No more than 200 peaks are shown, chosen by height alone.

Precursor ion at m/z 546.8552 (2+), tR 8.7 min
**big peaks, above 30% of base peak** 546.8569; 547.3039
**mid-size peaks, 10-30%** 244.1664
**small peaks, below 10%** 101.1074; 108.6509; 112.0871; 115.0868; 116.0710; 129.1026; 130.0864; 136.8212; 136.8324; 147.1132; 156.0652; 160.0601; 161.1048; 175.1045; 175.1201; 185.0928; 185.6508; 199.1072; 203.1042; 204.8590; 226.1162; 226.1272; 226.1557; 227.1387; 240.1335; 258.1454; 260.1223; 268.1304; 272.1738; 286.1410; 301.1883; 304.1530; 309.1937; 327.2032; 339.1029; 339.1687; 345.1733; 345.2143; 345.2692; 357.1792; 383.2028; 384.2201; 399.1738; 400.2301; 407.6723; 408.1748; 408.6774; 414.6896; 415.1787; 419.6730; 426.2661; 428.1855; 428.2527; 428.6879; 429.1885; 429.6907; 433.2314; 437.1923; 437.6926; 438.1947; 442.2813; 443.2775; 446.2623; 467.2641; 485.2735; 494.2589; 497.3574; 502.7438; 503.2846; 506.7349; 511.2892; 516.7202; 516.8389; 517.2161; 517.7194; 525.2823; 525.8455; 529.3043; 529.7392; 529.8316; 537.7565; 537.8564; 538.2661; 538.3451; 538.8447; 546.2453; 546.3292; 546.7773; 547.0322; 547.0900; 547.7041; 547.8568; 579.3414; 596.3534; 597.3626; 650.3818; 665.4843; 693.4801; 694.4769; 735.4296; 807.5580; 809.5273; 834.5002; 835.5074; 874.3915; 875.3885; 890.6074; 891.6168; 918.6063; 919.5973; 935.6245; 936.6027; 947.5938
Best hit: KLVRPVPQR
Chance of being right: 90%
PTMs: none; Formula: C49H89N17O11; Bond coverage: 4 of 8; Protein match: Predicted Zn-dependent peptidase (SAMN02745219_00318, A0A1M6B6A6); Position in protein: 216-224
Peak assignments:
  175.12 y1
  400.23 y3
  596.35 y5
  426.27 y7^2+
  497.36 b4
  693.48 b6
  383.20 y3-NH3
  735.43 y6-NH3
  834.50 y7-NH3
  101.11 a1
  665.48 a6
  537.86 p-H2O^2+
  538.35 p-NH3^2+
  546.86 p^2+
  112.09 imm(R-NH3)
  538.84 p-NH3^2+ iso1
  835.51 y7-NH3 iso1

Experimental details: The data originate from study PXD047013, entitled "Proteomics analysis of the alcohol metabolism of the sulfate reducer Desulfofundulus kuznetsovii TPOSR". Organism: Desulfofundulus sp. TPOSR. Sample conditions: strain: TPOSR (DSM 110707); genome: GCF_011393055.1; material: cells; treatment: lactate (20 mM) as electron donor; time: mid-exponential phase. Peptides were produced with trypsin as the protease. Setup: Orbitrap Exploris 480, HCD.